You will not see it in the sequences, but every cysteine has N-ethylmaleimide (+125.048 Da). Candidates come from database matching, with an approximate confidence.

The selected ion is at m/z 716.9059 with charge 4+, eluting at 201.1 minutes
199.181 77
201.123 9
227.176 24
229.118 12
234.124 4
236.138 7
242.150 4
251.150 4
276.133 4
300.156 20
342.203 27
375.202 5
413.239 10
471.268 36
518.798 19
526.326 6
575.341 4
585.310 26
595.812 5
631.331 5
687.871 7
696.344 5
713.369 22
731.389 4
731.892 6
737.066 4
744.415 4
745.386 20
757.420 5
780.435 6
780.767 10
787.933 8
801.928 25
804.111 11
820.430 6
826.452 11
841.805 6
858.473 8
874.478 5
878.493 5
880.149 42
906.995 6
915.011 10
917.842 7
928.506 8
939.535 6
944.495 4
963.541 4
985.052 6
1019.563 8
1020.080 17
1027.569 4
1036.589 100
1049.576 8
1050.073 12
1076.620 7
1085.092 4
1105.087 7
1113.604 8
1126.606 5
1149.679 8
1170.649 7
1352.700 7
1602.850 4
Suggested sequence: LIDLALQELTKNPEHLPLIQNPAQR (very high)
Chemical formula: C128H214N36O38
Calculated monoisotopic mass: 2863.5920 Da
Precursor error: +0.9 ppm
Matched intensity: 80%
Precursor neutral mass: 2863.594 Da
Order not fixed by the main ion series: T10-H15, P22-R25
Assignments: 1036.589: y9 | 199.181: a2 | 880.149: y23+++ | 471.268: y4 | 342.203: b3 | 585.310: y5 | 227.176: b2 | 713.369: y6 | 300.156: int DLA | 518.798: y9++ | 1020.080: b18++ | 229.118: int ID | 1050.073: y18++ isotope | 804.111: y21+++ | 826.452: y7 | 915.011: b16++ | 413.239: int IDLA | 780.767: y20+++ isotope | 201.123: int ID-CO | 1149.679: y10 | 1019.563: y9-NH3 | 1049.576: y18++ | 928.506: y16++ | 858.473: b15++ | 1113.604: y19++ | 236.138: y4++ | 917.842: y24+++ | 1105.087: y19-NH3++ | 1076.620: b19++ | 841.805: y22+++ | 939.535: y8 | 526.326: b5 | 985.052: y17++ | 780.435: y20+++ | 878.493: b8-H2O | 696.344: y6-NH3 | 575.341: y10++ | 963.541: b17++ | 242.150: int LQ | 251.150: int HL

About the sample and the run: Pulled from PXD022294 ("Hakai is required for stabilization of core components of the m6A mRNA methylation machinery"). Origin (species): Drosophila melanogaster. The sample: strain: S2R+; material: cells; genotype: control knockdown (lacZ dsRNA). Protein digestion was performed with trypsin. These are HCD spectra acquired on Q Exactive Plus.